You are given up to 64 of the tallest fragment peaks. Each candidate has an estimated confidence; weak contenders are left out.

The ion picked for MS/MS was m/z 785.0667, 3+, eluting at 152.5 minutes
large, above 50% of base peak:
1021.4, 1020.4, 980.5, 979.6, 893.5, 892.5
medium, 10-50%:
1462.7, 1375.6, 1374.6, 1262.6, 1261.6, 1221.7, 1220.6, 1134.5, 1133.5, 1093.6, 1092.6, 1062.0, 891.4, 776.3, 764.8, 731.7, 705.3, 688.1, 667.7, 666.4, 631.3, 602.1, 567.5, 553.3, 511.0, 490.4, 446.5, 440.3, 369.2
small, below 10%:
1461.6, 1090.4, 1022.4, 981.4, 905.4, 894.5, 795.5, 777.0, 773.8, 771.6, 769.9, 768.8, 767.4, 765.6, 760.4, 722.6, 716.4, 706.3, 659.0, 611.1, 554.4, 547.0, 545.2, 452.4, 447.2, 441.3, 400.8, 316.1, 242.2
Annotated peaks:
- y3, 369.2
- y4, 440.3
- y4 13C, 441.3
- y8 2+, 447.2
- y9 2+, 490.4
- b6 2+, 511.0
- b3, 545.2
- y10 2+, 547.0
- y5, 553.3
- y5 13C, 554.4
- b7 2+, 567.5
- y11 2+, 611.1
- b8 2+, 631.3
- y6, 666.4
- y12 2+, 667.7
- b9 2+, 688.1
- b4, 705.3
- b4 13C, 706.3
- b10 2+ or y13 2+, 731.7
- y7, 795.5
- b5, 891.4
- y8, 892.5
- y8 13C, 893.5
- y15 2+, 905.4
- y9, 979.6
- b6, 1020.4
- b6 13C, 1021.4
- b16 2+, 1062.0
- y10, 1092.6
- b7, 1133.5
- b7 13C, 1134.5
- y11, 1220.6
- y11 13C, 1221.7
- b8, 1261.6
- b9, 1374.6
- b10, 1461.6
- y13, 1462.7
Putative IDs:
1) (tmt)-AEDC(cam)WELQISPELLAHGR: very strong, 99%
Modifications: a TMT 6/10/11-plex tag on the N-terminus and carbamidomethylation on C4; Molecular formula: C100[13C]4H162N27[15N]O32S; Precursor mass error: +2.0 ppm; Matched intensity: 75%; Measured neutral mass: 2352.178 Da; Residues the ladder does not order: A1-D3, G17-R18

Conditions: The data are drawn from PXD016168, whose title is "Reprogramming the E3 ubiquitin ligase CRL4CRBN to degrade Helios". The analysed material came from Homo sapiens. Proteins were digested with trypsin. Spectra were acquired by CID fragmentation; the instrument was Orbitrap Fusion Lumos. Expect fragment mass errors of up to 0.5 m/z.